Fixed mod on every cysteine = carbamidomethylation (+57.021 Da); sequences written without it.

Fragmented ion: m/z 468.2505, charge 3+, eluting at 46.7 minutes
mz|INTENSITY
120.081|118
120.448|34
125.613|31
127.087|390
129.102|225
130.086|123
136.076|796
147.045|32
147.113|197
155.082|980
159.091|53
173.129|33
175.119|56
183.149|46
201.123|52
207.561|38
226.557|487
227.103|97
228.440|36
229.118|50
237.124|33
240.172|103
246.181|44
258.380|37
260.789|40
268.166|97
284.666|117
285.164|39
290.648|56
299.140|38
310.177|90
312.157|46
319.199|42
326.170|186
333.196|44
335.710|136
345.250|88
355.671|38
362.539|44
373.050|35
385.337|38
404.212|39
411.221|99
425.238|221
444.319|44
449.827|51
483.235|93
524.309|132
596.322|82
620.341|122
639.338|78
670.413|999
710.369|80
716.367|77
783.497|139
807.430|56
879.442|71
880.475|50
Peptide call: YYRIPADITYK
Confidence: 99%
Other candidates: none close
Modified residues: none | Theoretical neutral mass: 1401.7293 Da | Matched intensity: 30% | Bond coverage: 9 of 10 | Observed mass: 1401.730 Da
Matched peaks:
- 129.102: y1-H2O
- 130.086: y1-NH3
- 136.076: Y immonium
- 147.113: y1
- 299.140: a2
- 310.177: y2
- 404.212: y7++
- 411.221: y3
- 483.235: b3
- 524.309: y4
- 596.322: b4
- 620.341: y10++
- 639.338: y5
- 710.369: y6
- 807.430: y7
- 879.442: b7

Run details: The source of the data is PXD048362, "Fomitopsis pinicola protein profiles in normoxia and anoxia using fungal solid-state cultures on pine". The material is from Fomitopsis pinicola. The protease here was trypsin. Data were collected on Orbitrap Exploris 480.